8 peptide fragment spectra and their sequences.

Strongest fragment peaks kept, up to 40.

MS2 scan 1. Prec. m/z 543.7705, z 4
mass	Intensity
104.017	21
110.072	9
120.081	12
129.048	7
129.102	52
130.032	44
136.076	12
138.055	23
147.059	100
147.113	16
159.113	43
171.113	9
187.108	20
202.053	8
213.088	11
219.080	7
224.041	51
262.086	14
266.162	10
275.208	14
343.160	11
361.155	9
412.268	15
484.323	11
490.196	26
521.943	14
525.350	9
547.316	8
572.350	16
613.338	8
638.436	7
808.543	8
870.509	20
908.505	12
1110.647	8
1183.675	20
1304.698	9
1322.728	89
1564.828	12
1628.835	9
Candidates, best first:
1. SVC[+71.0371]SLDC[+71.0371]PDQC[+71.0371]GLLIHKK, strong, 90%
Species: Bacillus subtilis; Measured neutral mass: 2171.053 Da
Fragment ions: 110.072 is immonium H, 129.102 is y1-H2O, 147.113 is y1, 159.113 is a2, 187.108 is b2, 275.208 is y2, 361.155 is b3, 412.268 is y3, 490.196 is C[+71.0371]SLD internal, 525.350 is y4, 547.316 is y9-NH3++, 613.338 is y10++, 638.436 is y5, 808.543 is y7, 1110.647 is y9, 1322.728 is y11

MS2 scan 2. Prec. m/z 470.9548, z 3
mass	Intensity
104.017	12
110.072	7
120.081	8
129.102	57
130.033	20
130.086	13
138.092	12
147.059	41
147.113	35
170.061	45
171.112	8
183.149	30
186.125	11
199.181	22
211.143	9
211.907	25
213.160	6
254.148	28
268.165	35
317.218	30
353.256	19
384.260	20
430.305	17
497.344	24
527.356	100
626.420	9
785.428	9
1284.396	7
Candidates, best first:
1. KVVGLC[+71.0371]NVPIGIK, strong, 90%
Species: Bacillus subtilis; Measured neutral mass: 1409.843 Da
Fragment ions: 129.102 is y1-H2O, 130.086 is y1-NH3, 147.113 is y1, 171.112 is GL internal, 211.143 is b2-NH3, 268.165 is PIG internal, 317.218 is y3, 384.260 is b4, 430.305 is y4, 497.344 is b5, 527.356 is y5, 626.420 is y6, 785.428 is b7

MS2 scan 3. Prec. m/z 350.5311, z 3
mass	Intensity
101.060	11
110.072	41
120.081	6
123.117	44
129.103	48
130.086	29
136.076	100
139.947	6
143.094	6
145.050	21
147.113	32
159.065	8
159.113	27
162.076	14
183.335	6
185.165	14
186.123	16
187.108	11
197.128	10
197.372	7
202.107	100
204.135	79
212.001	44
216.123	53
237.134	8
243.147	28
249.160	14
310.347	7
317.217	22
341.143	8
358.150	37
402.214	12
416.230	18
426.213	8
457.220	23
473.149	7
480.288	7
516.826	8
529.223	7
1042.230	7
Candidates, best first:
1. GYHVIYIGK, very strong, 99%
PTMs: none; Share of listed intensity explained: 50%; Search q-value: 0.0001; Species: Bacillus subtilis; Measured neutral mass: 1048.571 Da
Fragment ions: 110.072 is immonium H, 129.103 is y1-H2O, 130.086 is y1-NH3, 136.076 is immonium Y, 147.113 is y1, 159.113 is y3++, 186.123 is y2-H2O, 187.108 is y2-NH3, 204.135 is y2, 237.134 is HV internal, 317.217 is y3, 358.150 is b3, 457.220 is b4

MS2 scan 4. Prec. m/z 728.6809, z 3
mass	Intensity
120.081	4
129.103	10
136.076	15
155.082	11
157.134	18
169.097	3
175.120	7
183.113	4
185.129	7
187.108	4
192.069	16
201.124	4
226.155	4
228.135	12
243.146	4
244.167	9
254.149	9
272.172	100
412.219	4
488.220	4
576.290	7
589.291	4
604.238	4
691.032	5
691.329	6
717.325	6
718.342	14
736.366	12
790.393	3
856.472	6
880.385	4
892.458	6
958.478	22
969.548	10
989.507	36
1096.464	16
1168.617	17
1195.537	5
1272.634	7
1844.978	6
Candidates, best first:
1. ADKC[+71.0371]DIYTDVPGVFTTDPR, strong, 90%
Species: Bacillus subtilis; Measured neutral mass: 2183.021 Da
Fragment ions: 120.081 is immonium F, 136.076 is immonium Y, 155.082 is PG internal, 175.120 is y1, 254.149 is VPG internal, 272.172 is y2, 589.291 is y5, 604.238 is b5, 717.325 is b6, 718.342 is y6-H2O, 736.366 is y6, 880.385 is b7, 892.458 is y8, 989.507 is y9, 1096.464 is b9, 1195.537 is b10

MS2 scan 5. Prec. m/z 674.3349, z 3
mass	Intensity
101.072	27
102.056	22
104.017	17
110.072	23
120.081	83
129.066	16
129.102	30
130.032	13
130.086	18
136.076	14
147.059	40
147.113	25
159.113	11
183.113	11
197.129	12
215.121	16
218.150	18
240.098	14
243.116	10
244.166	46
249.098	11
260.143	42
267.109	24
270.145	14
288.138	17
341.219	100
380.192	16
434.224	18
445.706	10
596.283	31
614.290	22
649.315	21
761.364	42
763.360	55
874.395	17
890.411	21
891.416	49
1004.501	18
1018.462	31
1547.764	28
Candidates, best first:
1. IC[+71.0371]SVC[+71.0371]GTTYHLVFNPPK, strong, 90%
Species: Bacillus subtilis; Measured neutral mass: 2019.983 Da
Fragment ions: 110.072 is immonium H, 120.081 is immonium F, 129.102 is y1-H2O, 130.086 is y1-NH3, 136.076 is immonium Y, 147.113 is y1, 244.166 is y2, 260.143 is a2, 288.138 is b2, 341.219 is y3, 1547.764 is y13

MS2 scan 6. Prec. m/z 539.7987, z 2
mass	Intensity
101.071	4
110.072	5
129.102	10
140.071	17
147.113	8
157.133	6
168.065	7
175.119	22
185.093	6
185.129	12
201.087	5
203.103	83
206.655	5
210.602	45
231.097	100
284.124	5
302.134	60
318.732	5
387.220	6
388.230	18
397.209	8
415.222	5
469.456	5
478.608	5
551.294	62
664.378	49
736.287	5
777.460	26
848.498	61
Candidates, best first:
1. TEALLYAAAR, very strong, 99%
PTMs: none; Share of listed intensity explained: 80%; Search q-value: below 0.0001; Species: Bacillus subtilis; Measured neutral mass: 1077.583 Da
Fragment ions: 157.133 is AL-CO internal, 175.119 is y1, 185.129 is AL internal, 201.087 is EA internal, 203.103 is a2, 231.097 is b2, 284.124 is b3-H2O, 302.134 is b3, 387.220 is a4, 388.230 is y4, 397.209 is b4-H2O, 415.222 is b4, 551.294 is y5, 664.378 is y6, 777.460 is y7, 848.498 is y8

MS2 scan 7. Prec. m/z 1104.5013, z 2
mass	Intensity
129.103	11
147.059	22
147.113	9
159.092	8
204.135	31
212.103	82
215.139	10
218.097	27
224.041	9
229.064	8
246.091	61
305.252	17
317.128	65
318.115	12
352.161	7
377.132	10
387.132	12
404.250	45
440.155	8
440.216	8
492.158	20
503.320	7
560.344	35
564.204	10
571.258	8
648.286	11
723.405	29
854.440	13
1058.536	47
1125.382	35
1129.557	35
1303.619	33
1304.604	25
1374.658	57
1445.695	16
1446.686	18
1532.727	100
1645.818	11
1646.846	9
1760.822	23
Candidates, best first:
1. AC[+71.0371]AMDISAAC[+71.0371]AGFMYGVVTGK, strong, 90%
Species: Bacillus subtilis; Measured neutral mass: 2206.988 Da
Fragment ions: 129.103 is y1-H2O, 147.113 is y1, 204.135 is y2, 218.097 is a2, 246.091 is b2, 317.128 is b3, 318.115 is AMD internal, 377.132 is C[+71.0371]AM internal, 404.250 is y4, 492.158 is C[+71.0371]AMD internal, 503.320 is y5, 560.344 is y6, 723.405 is y7, 854.440 is y8, 1058.536 is y10, 1303.619 is y12, 1374.658 is y13, 1445.695 is y14, 1446.686 is y14 isotope, 1532.727 is y15, 1645.818 is y16

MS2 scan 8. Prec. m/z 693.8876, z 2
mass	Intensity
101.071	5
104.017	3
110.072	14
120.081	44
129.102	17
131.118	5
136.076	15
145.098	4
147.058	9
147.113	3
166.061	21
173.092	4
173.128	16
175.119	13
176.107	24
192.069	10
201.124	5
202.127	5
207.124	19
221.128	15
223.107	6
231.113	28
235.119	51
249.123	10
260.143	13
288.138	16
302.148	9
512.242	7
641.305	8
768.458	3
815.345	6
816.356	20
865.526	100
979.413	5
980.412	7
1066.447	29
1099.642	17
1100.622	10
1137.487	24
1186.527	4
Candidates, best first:
1. IC[+71.0371]PHPINPVAVR, strong, 90%
Species: Bacillus subtilis; Measured neutral mass: 1385.761 Da
Fragment ions: 110.072 is immonium H, 175.119 is y1, 260.143 is a2, 288.138 is b2, 865.526 is y8, 1099.642 is y10

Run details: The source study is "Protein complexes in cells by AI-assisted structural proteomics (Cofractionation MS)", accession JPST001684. In terms of species, the sample is from Bacillus subtilis subsp. subtilis str. 168. Proteins were cut into peptides with trypsin. Data were collected on Q Exactive.